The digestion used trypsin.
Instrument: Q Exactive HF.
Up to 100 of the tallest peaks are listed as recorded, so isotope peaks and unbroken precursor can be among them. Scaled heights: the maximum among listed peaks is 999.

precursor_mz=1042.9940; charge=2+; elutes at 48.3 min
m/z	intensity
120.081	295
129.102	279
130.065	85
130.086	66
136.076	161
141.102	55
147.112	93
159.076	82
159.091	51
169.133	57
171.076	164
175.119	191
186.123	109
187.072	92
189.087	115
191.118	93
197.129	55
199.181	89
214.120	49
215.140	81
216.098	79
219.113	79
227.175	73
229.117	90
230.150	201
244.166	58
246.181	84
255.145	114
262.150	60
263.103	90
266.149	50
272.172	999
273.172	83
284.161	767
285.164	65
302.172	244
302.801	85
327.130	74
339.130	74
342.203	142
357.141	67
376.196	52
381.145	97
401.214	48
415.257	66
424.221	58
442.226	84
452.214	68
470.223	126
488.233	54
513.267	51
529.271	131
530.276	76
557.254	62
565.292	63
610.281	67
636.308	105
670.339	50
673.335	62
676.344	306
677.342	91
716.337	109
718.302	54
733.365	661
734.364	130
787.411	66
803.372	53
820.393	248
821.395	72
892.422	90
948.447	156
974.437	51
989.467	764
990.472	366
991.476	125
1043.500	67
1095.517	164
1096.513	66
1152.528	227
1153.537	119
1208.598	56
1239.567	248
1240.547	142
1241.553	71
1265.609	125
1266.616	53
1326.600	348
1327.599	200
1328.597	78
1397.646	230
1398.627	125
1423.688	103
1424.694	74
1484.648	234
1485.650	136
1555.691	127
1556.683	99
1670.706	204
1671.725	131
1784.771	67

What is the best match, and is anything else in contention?
STLIDASASSYPSEFGAEPR
Confidence: 99%
Not ruled out: none

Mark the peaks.
y1 at 175.119 | y2 at 272.172 | y3 at 401.214 | y5 at 529.271 | y6 at 676.344 | y8 at 892.422 | y9 at 989.467 | y10 at 1152.528 | y11 at 1239.567 | y12 at 1326.600 | y13 at 1397.646 | y15 at 1555.691 | b2 at 189.087 | b3 at 302.172 | b4 at 415.257 | y2-NH3 at 255.145 | b2-H2O at 171.076 | b3-H2O at 284.161 | b7-H2O at 670.339 | internal AS at 159.076 | internal DA at 187.072 | internal TL-H2O at 197.129 | internal LI-CO at 199.181 | internal TL at 215.140 | internal LI at 227.175 | internal ID at 229.117 | internal LID at 342.203 | immonium F at 120.081 | immonium Y at 136.076 | y2 iso1 at 273.172 | b3-H2O iso1 at 285.164 | y5 iso1 at 530.276 | y6 iso1 at 677.342 | y9 iso1 at 990.472 | y9 iso2 at 991.476 | y10 iso1 at 1153.537 | y12 iso1 at 1327.599 | y12 iso2 at 1328.597 | y15 iso1 at 1556.683

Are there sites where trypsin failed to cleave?
Missed cleavages: none.

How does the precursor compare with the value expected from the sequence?
Computed m/z 1042.9922, giving +1.7 ppm error.

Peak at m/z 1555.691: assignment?
Ion y15 is the peak at m/z 1555.691: the last 15 residues (ASASSYPSEFGAEPR), charge 1+.